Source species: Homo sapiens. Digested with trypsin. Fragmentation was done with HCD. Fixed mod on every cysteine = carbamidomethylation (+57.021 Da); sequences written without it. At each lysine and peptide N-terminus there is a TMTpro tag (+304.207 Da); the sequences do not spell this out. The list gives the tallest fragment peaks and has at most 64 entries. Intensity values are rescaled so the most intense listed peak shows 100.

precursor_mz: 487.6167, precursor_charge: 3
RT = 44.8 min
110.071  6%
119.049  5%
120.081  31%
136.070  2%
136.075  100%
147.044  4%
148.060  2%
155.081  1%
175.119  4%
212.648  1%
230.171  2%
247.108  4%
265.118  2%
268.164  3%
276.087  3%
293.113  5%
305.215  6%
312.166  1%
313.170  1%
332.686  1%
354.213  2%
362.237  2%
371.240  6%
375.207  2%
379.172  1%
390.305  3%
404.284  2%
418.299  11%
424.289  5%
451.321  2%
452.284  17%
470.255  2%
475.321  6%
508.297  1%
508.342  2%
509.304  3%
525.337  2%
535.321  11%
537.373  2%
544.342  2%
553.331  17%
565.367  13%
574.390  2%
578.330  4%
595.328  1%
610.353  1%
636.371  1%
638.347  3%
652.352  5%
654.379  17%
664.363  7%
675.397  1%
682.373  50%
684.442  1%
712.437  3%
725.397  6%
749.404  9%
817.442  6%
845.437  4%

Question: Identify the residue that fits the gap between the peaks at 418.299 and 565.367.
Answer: The observed gap, 147.068, agrees with the residue mass of phenylalanine (F), 147.068.

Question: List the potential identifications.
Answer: IFFPGSHPVR, very strong

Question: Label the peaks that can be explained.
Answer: 175.119 (y1); 371.240 (y3); 508.297 (y4); 595.328 (y5); 652.352 (y6); 749.404 (y7); 375.207 (y7++); 418.299 (b1); 565.367 (b2); 712.437 (b3); 354.213 (y3-NH3); 390.305 (a1); 537.373 (a2); 684.442 (a3); 379.172 (int(PGSH)); 110.071 (imm(H)); 120.081 (imm(F)); 305.215 (whole tag)

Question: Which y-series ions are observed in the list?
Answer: y1, y3, y4, y5, y6 and y7.

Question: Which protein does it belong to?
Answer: Histone-lysine N-methyltransferase SMYD3 (SMYD3, Q9H7B4), residues 360 to 369.

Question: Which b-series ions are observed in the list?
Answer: b1, b2 and b3.

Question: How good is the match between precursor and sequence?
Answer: m/z (calc) = 487.6160; error = +1.5 ppm.